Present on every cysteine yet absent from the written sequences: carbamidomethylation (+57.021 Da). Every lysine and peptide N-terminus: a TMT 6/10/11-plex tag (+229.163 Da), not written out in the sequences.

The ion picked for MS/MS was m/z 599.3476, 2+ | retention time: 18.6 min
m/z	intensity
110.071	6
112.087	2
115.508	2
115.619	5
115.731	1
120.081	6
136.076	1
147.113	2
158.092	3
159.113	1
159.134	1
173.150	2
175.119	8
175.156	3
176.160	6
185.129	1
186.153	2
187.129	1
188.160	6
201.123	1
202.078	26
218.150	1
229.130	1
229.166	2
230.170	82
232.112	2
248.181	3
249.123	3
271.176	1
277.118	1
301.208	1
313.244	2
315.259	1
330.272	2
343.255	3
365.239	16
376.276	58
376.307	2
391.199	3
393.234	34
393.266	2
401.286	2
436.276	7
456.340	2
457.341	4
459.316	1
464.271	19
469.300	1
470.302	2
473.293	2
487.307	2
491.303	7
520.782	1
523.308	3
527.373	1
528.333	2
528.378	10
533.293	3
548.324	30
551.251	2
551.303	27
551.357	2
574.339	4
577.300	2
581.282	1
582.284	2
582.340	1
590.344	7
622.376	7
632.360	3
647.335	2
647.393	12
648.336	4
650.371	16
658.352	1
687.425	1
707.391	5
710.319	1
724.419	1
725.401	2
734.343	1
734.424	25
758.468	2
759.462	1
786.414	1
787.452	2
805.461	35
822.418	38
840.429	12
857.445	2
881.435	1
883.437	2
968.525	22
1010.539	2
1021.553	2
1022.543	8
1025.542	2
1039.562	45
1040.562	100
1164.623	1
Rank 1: YASVGDK
Estimated probability: 99%
Modifications: only the fixed ones | Elemental formula: C48[13C]8H90N10[15N]2O16 | Calculated monoisotopic mass: 1196.6807 Da | Precursor mass error: -0.0 ppm | Bond coverage: 6 of 6 | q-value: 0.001
Ions assigned: 136.076 Imm-Y, 230.170 intact tag, 365.239 a1, 376.276 y1, 393.234 b1, 436.276 a2, 464.271 b2, 473.293 y2-H2O, 491.303 y2, 523.308 a3, 533.293 b3-H2O, 548.324 y3, 551.303 b3, 590.344 parent-H2O²⁺, 622.376 a4, 632.360 b4-H2O, 647.393 y4, 650.371 b4, 707.391 b5, 734.424 y5, 787.452 y6-H2O, 805.461 y6, 822.418 b6

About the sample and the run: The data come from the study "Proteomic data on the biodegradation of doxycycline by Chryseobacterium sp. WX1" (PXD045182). Sample: Chryseobacterium sp. P567. The sample: strain: WX1; material: cells; time: 24 h; medium: doxycycline degradation medium. Protein digestion was performed with trypsin. Fragmentation was carried out by HCD, with Orbitrap Exploris 480 as the instrument.